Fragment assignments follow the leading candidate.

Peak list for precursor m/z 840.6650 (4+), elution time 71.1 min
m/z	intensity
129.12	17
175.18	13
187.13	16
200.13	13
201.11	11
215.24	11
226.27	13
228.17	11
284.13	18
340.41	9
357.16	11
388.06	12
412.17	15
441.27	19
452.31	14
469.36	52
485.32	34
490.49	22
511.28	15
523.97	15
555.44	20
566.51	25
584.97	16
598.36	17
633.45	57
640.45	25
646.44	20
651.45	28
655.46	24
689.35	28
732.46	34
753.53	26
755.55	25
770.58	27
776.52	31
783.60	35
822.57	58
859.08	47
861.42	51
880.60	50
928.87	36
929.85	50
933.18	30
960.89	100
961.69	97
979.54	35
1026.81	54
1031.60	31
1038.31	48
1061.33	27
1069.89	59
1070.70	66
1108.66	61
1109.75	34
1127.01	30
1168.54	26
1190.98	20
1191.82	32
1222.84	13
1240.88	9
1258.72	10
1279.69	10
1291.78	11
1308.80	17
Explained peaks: 175.18 -> y1, 284.13 -> b5++, 388.06 -> y3, 452.31 -> b4-NH3, 469.36 -> b4, 490.49 -> b9++, 566.51 -> b5, 584.97 -> y11++, 633.45 -> y6, 732.46 -> y7, 822.57 -> b15++, 859.08 -> y16++, 861.42 -> y8, 880.60 -> b8, 928.87 -> b26+++, 960.89 -> y18++, 979.54 -> b9, 1026.81 -> y19++, 1031.60 -> y10, 1069.89 -> y20++, 1108.66 -> b10, 1109.75 -> b10 isotope, 1127.01 -> y21++, 1168.54 -> y11, 1190.98 -> y22++, 1240.88 -> y23++, 1279.69 -> y12-NH3, 1291.78 -> b12-NH3, 1308.80 -> b12
Rank 1: KLNIPADQVELSMGM(ox)SADFQHAVEVGSTNVR
Conf.: more likely than not, 70%
Lower-ranked matches: KLNIPADQVELSM(ox)GMSADFQHAVEVGSTNVR [less likely, 30%]
Protein match: Pyridoxal phosphate homeostasis protein (PLPBP, O94903)
Protein positions: 211-241
Species: Homo sapiens

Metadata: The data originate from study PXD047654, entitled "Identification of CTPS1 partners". Taxonomy: Homo sapiens. Sample conditions: strain: HEK293T; material: cells; extract: GFP-Trap immunoprecipitate, on-bead tryptic digest. The proteins underwent trypsin digestion. Spectra from Orbitrap Fusion, fragmentation method HCD. The fragment scans are low resolution (about ±0.5 m/z).